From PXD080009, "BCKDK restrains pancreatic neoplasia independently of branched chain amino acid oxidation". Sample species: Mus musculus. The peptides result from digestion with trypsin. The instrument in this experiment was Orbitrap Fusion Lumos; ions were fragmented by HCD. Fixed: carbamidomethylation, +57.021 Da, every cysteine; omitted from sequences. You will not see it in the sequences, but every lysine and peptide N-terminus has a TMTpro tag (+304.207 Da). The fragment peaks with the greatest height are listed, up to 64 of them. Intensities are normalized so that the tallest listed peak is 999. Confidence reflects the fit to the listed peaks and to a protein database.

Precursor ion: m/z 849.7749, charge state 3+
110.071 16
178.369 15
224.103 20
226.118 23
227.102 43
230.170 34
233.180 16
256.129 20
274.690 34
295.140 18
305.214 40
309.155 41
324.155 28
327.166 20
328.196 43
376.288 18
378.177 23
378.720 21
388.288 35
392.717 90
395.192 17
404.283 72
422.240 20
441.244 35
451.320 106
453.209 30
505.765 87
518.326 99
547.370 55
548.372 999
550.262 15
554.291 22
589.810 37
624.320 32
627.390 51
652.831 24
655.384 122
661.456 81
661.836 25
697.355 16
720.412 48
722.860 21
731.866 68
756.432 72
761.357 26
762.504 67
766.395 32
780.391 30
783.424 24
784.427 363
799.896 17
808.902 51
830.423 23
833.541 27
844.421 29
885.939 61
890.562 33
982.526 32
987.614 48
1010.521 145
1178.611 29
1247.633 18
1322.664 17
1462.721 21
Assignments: y1+ 451.320 | y2+ 548.372 | y2++ 274.690 | y3+ 661.456 | y4+ 762.504 | y5+ 833.541 | y6+ 890.562 | y7+ 987.614 | b1+ 404.283 | b2+ 518.326 | b3+ 655.384 | b3++ 328.196 | b4+ 784.427 | b4++ 392.717 | b5++ 441.244 | b6+ 1010.521 | b6++ 505.765 | b7++ 554.291 | b8+ 1178.611 | b8++ 589.810 | b10+ 1322.664 | b10++ 661.836 | b11++ 697.355 | y13-H3PO4++ 720.412 | b9-H2O+ 1247.633 | b9-H2O++ 624.320 | b10-H2O++ 652.831 | b12-H3PO4+ 1462.721 | b12-H3PO4++ 731.866 | b13-H3PO4++ 780.391 | b14-H3PO4++ 808.902 | b15-H3PO4++ 844.421 | a1+ 376.288 | a3+ 627.390 | a4+ 756.432 | a6+ 982.526 | int PGA 226.118 | int EP 227.102 | int PAS 256.129 | int PEP 324.155 | int PGAT 327.166 | int PEPA 395.192 | immonium H 110.071 | whole tag 305.214
Proposed peptides:
- VNHEPEPASGAS[Phospho]PGATIPK (95%)
- VNHEPEPAS[Phospho]GASPGATIPK (5%)
Localization is not certain.
Mods: phosphorylation on S12
Chemical formula: C96[13C]14H178N25[15N]4O37P
Theoretical neutral mass: 2546.3027 Da
Explained intensity: 86%
Backbone bonds with an ion: 17 of 18
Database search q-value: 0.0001
From protein: Myc box-dependent-interacting protein 1 (Bin1, O08539)
Residues: 313-331
Species: Mus musculus
Observed mass: 2546.303 Da
Order not shown by the fragments: S9-G10